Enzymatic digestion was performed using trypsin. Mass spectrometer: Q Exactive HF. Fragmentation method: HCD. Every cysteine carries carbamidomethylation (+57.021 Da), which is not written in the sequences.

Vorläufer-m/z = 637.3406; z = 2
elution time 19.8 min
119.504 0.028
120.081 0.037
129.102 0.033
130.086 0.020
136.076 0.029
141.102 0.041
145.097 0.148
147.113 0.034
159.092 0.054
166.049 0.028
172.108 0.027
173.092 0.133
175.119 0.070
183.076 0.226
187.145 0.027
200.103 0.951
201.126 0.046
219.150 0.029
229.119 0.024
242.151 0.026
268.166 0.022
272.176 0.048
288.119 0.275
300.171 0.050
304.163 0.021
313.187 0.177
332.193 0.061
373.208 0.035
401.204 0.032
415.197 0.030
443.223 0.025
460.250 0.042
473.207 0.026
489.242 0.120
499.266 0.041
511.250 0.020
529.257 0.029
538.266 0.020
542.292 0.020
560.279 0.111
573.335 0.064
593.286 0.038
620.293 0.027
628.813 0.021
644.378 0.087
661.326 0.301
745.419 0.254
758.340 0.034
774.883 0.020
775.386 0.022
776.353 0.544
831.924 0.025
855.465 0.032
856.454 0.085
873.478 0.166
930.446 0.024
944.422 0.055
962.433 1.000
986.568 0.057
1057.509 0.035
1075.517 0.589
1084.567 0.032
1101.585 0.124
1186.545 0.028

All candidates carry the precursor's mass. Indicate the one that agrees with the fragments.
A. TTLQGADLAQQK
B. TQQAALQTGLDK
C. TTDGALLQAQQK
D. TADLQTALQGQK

TADLQTALQGQK, candidate D.

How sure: 0.99
Matched peaks: 129.102 -> y1-H2O, 130.086 -> y1-NH3, 145.097 -> a2, 147.113 -> y1, 173.092 -> b2, 288.119 -> b3, 313.187 -> int. ALQ, 332.193 -> y3, 373.208 -> y7++, 401.204 -> b4, 443.223 -> y4-NH3, 460.250 -> y4, 511.250 -> b5-H2O, 529.257 -> b5, 542.292 -> y10-H2O++, 573.335 -> y5, 644.378 -> y6, 745.419 -> y7, 855.465 -> y8-H2O, 856.454 -> y8-NH3, 873.478 -> y8, 986.568 -> y9, 1084.567 -> y10-NH3, 1101.585 -> y10